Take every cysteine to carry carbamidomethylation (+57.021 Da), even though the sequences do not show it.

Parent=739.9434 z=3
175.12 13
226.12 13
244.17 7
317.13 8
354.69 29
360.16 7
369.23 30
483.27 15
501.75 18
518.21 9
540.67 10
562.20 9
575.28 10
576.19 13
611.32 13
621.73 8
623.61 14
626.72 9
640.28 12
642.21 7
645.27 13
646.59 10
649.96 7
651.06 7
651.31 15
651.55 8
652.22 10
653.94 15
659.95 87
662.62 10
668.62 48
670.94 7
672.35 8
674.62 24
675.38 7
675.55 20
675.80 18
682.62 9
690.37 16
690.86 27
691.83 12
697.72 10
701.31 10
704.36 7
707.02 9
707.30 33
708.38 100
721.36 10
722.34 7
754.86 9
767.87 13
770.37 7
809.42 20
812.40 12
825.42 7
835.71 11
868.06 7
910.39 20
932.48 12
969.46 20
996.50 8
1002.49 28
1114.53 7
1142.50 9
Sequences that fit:
* AS[Phospho]PT[Phospho]S[Phospho]PGPEGGACTPQNPPR, 80%
* other, 20%
Precursor neutral mass: 2216.808 Da
Peak annotations: 175.12 (y1), 369.23 (y3), 483.27 (y4), 611.32 (y5), 708.38 (y6), 354.69 (y6(2+)), 809.42 (y7), 969.46 (y8), 767.87 (y15(2+))

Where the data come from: Origin (species): Mus musculus. The sample: strain: C57; material: sensorimotor cortex homogenate; treatment: alpha-synuclein preformed fibrils; time: 3 months post-injection; extract: phosphopeptide enrichment (PolyMAC). Enzymatic digestion was performed using trypsin. Instrument = Orbitrap Fusion Lumos; fragmentation = HCD.